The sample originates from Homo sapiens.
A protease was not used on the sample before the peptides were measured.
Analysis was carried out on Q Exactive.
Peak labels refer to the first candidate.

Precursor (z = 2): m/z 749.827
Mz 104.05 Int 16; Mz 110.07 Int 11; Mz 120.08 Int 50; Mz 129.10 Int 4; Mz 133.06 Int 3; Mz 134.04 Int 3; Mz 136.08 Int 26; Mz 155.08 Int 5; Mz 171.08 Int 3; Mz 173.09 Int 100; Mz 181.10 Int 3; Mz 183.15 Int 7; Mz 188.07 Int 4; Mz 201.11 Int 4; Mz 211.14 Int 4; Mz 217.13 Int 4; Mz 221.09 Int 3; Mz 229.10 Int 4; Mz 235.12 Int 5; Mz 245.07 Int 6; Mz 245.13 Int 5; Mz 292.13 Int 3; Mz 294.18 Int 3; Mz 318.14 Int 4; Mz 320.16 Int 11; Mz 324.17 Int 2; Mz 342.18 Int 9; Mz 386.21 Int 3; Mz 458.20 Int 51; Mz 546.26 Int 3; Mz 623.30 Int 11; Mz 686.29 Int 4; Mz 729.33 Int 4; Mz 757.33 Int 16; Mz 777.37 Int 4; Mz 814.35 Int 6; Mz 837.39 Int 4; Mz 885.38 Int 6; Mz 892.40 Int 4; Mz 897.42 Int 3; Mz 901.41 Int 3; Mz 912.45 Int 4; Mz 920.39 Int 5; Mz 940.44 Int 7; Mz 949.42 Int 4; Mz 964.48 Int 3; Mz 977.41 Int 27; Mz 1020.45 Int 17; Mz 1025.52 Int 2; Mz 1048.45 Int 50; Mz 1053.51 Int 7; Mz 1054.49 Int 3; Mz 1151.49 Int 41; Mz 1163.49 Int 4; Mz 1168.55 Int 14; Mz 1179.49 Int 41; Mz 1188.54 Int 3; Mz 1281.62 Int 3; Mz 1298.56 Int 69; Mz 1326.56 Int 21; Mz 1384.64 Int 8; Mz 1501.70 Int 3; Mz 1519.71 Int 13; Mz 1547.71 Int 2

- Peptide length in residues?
  Peptide length = 14 residues.

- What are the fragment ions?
  173.09 [y2]; 320.16 [y3]; 458.20 [b4]; 686.29 [b6]; 757.33 [b7]; 920.39 [b8]; 977.41 [b9]; 1048.45 [b10]; 1179.49 [b11]; 1326.56 [b12]; 155.08 [y2-H2O]; 729.33 [a7]; 892.40 [a8]; 1020.45 [a10]; 1151.49 [a11]; 1298.56 [a12]; 201.11 [int PM-CO]; 217.13 [int FP-CO]; 221.09 [int YG]; 229.10 [int PM]; 245.07 [int ED]; 245.13 [int FP]; 104.05 [immonium M]; 120.08 [immonium F]; 136.08 [immonium Y]

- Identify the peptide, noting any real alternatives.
  GREDPMAYGAMFPG
Conf.: firm

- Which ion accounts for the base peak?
  The peak at m/z 173.09 is assigned to y2, which represents the last 2 residues (PG), charge 1+.